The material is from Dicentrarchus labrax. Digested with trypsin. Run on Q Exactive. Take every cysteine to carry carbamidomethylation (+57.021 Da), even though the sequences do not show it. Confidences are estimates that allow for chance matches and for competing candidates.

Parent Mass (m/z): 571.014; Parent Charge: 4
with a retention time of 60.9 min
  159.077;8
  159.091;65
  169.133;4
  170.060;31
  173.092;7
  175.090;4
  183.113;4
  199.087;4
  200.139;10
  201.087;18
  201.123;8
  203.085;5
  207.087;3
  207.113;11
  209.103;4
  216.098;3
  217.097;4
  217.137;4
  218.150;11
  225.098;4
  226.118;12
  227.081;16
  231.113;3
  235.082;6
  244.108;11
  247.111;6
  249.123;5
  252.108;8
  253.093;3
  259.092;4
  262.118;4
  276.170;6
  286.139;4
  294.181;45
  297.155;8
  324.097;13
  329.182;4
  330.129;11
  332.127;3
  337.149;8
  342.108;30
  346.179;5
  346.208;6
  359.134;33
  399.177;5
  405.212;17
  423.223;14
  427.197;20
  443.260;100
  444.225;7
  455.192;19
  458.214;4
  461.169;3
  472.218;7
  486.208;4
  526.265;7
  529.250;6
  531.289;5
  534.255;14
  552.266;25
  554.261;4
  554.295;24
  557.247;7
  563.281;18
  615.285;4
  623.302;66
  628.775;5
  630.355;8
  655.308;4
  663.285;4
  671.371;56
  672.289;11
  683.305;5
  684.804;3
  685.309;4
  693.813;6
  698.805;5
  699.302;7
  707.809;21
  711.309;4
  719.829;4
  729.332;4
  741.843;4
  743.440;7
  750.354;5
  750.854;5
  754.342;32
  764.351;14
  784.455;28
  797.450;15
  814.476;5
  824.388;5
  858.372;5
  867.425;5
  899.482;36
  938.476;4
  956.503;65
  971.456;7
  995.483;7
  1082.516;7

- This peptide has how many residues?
  The peptide has 20 residues.

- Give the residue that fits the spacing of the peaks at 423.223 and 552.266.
  Gap 129.043: glutamate (E), residue mass 129.043.

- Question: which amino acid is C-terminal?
  K, lysine.

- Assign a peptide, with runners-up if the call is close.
  ASFNHFDKDHSGALMAEEFK
Conf.: 99%

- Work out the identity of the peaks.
  294.181 (y2 +FK) | 423.223 (y3 +E) | 552.266 (y4 +E) | 623.302 (y5 +A) | 754.342 (y6 +M) | 867.425 (y7 +L) | 995.483 (y9 +GA) | 1082.516 (y10 +S) | 159.077 (b2 +AS) | 557.247 (b5 +FNH) | 672.289 (b12^2) | 707.809 (b13^2 +A) | 764.351 (b14^2 +L) | 663.285 (b18^3) | 276.170 (y2-H2O) | 405.212 (y3-H2O) | 534.255 (y4-H2O) | 698.805 (b13-H2O^2) | 699.302 (b13-NH3^2) | 529.250 (a5) | 216.098 (internal SGA) | 329.182 (internal SGAL) | 330.129 (internal AEE) | 332.127 (internal MAE) | 399.177 (internal FNH) | 461.169 (internal MAEE) | 486.208 (internal SFNH)

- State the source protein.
  Actinin alpha 4 (actn4, A0A8C4NQD7), residues 760 to 779.

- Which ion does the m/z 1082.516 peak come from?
  The identity of the m/z 1082.516 peak is y10: the last 10 residues (SGALMAEEFK), charge 1+.

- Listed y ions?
  y2, y3, y4, y5, y6, y7, y9 and y10.

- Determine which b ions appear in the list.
  b2, b5, b12, b13, b14 and b18.